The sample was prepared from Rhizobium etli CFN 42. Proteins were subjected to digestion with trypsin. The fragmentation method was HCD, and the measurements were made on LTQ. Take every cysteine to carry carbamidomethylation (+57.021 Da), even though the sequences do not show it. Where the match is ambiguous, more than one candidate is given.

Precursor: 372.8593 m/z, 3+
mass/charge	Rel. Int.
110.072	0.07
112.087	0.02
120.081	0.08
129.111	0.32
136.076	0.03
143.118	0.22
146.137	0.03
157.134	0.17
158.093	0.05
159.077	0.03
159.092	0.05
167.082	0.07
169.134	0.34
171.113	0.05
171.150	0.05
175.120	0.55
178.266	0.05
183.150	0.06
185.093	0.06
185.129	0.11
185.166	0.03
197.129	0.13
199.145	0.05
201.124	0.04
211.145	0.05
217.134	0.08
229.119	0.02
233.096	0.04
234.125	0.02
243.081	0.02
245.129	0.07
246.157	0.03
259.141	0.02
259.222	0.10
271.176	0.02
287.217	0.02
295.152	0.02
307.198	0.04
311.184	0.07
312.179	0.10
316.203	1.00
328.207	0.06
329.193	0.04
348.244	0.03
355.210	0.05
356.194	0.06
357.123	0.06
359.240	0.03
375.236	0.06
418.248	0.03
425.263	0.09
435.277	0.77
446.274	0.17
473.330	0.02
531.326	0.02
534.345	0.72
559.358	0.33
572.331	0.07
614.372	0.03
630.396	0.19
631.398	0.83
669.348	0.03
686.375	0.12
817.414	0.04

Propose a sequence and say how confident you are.
AVEMNFLHR
ID confidence: secure
Competing matches: none found

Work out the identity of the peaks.
175.120	y1
143.118	a2
686.375	y5
312.179	y2
425.263	y3
120.081	immonium F
110.072	immonium H
572.331	y4
171.113	b2
158.093	y1-NH3
817.414	y6
669.348	y5-NH3
112.087	immonium R-NH3
295.152	y2-NH3

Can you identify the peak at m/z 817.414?
The signal at m/z 817.414 corresponds to y6, namely the last 6 residues (MNFLHR), charge 1+.

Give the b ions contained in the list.
b2.

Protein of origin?
Phosphoglycerate mutase protein (RHE_CH02353, Q2K7Q3), residues 179 to 187.